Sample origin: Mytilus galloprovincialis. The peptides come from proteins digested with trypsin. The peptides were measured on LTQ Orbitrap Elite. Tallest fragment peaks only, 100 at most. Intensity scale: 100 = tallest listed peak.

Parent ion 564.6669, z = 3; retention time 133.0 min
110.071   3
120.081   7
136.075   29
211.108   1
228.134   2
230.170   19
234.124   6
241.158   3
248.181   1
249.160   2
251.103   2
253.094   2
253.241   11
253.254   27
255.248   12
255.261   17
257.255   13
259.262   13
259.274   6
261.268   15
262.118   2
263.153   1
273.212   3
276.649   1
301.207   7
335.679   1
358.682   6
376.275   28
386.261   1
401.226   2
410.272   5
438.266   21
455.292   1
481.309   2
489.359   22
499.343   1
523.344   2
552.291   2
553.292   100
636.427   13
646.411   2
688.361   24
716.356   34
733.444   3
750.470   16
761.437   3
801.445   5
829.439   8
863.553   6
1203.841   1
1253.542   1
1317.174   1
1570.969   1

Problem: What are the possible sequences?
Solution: [+229.1629]-AHDYIINFLK[+229.1629] [99%]

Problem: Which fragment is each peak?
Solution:
376.275,y1 +K[+229.1629]
489.359,y2 +L
636.427,y3 +F
750.470,y4 +N
863.553,y5 +I
301.207,b1 +[+229.1629]-A
438.266,b2 +H
553.292,b3 +D
716.356,b4 +Y
358.682,b4^2
829.439,b5 +I
733.444,y4-17
273.212,a1
410.272,a2
688.361,a4
801.445,a5
228.134,IN internal
234.124,NF-28 internal
253.094,HD internal
262.118,NF internal
110.071,immonium H
120.081,immonium F
136.075,immonium Y
230.170,tag ion